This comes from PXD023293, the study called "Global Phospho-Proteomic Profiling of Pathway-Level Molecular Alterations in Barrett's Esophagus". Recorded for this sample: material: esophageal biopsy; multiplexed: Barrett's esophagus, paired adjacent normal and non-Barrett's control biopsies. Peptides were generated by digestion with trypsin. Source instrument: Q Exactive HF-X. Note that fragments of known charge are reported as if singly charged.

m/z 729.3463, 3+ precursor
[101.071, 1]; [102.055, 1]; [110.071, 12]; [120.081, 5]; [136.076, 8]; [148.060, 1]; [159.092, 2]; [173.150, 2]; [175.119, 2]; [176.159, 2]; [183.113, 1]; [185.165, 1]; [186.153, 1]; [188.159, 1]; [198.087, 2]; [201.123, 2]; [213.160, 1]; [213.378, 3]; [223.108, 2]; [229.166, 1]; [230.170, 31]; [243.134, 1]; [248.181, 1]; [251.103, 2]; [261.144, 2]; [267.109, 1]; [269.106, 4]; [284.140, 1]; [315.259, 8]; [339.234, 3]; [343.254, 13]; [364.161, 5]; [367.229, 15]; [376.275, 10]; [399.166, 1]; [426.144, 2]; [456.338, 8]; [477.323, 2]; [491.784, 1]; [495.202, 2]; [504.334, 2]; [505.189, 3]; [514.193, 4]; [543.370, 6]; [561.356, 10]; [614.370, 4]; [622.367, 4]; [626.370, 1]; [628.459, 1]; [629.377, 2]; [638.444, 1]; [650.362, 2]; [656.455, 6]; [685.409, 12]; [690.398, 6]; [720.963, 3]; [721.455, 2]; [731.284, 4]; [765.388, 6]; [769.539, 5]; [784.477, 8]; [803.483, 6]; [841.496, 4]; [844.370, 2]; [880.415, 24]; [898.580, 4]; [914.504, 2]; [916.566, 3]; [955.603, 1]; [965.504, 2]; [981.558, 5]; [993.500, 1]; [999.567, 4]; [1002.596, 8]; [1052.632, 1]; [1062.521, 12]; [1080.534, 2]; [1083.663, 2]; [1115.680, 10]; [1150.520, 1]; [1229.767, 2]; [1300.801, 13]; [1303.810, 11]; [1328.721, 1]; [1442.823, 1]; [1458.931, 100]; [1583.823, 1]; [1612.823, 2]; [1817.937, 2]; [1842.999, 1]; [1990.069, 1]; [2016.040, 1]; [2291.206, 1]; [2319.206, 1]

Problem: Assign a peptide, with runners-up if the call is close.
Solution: [TMT6plex]-HPWDDISYVLPEHMSM [0.99]

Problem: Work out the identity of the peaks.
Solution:
505.189	y4
731.284	y6
844.370	y7
367.229	b1
650.362	b3
765.388	b4
880.415	b5
993.500	b6
1080.534	b7
1062.521	b7-H2O
339.234	a1
622.367	a3
965.504	a6
364.161	internal PEH
399.166	internal PWD
495.202	internal PEHM
514.193	internal PWDD
102.055	immonium E
110.071	immonium H
136.076	immonium Y
159.092	immonium W
230.170	whole tag

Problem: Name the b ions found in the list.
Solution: b1, b3, b4, b5, b6 and b7.

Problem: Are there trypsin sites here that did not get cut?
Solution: None.

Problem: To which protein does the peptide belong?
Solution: ATP-citrate synthase (ACLY, P53396), residues 1086 to 1101.

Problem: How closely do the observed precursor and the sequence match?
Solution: Expected m/z 729.3465; deviation -0.2 ppm.